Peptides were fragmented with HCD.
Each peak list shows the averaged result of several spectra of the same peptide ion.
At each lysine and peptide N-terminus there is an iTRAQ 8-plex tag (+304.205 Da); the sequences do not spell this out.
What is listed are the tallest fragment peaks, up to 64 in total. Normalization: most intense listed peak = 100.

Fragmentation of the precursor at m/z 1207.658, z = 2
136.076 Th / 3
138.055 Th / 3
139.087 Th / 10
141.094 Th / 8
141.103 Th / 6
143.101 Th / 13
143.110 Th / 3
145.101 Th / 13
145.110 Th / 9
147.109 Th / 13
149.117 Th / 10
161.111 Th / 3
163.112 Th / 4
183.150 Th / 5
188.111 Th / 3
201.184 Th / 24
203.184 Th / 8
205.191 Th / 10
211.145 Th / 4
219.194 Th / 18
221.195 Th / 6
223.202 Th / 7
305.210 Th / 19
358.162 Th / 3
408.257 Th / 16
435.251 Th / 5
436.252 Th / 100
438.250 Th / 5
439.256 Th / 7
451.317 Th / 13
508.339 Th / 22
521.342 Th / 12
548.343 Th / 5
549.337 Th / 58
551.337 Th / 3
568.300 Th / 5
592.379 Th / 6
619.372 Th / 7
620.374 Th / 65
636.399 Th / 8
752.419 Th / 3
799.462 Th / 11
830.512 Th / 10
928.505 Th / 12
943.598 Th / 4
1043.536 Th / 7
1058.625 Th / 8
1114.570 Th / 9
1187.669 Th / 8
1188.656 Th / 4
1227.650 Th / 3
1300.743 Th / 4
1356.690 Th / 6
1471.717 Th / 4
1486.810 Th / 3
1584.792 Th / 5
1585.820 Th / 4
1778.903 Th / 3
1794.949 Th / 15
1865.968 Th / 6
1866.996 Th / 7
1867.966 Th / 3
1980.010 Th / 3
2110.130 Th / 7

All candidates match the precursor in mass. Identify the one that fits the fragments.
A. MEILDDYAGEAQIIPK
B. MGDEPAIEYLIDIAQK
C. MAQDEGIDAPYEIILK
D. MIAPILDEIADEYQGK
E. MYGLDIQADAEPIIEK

D, namely MIAPILDEIADEYQGK. Matched b and y fragment ions: 3 for A, 2 for B, 2 for C, 23 for D and 2 for E.

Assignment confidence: 0.99
Peak assignments:
451.317  y1 +K
508.339  y2 +G
636.399  y3 +Q
799.462  y4 +Y
928.505  y5 +E
1043.536  y6 +D
1114.570  y7 +A
1227.650  y8 +I
1356.690  y9 +E
1471.717  y10 +D
1584.792  y11 +L
1794.949  y13 +PI
1865.968  y14 +A
436.252  b1 +M
549.337  b2 +I
620.374  b3 +A
830.512  b5 +PI
943.598  b6 +L
1058.625  b7 +D
1187.669  b8 +E
1300.743  b9 +I
1486.810  b11 +AD
1778.903  b13 +EY
619.372  y3-NH3
408.257  a1
521.342  a2
592.379  a3
183.150  int PI-CO
211.145  int PI
358.162  int LDE
439.256  int PILD
568.300  int PILDE
136.076  Y immonium
305.210  intact tag
1188.656  b8 13C
1585.820  y11 13C
1866.996  y14 13C